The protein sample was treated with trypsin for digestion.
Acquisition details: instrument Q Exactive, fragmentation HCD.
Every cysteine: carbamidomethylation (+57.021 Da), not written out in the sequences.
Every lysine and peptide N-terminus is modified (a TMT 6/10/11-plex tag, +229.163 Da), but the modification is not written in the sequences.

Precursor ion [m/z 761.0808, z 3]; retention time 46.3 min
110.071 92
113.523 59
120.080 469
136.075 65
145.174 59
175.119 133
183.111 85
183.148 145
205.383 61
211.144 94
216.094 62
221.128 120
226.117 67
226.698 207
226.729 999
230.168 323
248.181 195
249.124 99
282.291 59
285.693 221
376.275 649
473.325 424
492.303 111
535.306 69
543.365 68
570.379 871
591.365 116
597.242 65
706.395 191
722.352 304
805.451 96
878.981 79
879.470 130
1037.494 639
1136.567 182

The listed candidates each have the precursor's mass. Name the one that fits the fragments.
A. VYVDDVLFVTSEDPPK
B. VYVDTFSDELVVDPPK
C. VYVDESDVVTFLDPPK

VYVDESDVVTFLDPPK (C). b and y ions matched to peaks: 7 for A, 7 for B and 9 for C.

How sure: firm, 99%
Ions assigned:
y1 +K 376.275
y2 +P 473.325
y3 +P 570.379
y3 2+ 285.693
b2 +VY 492.303
b3 +V 591.365
b4 +D 706.395
b7 +ESD 1037.494
b8 +V 1136.567
TF-CO internal 221.128
TF internal 249.124
immonium F 120.080
immonium Y 136.075
intact tag 230.168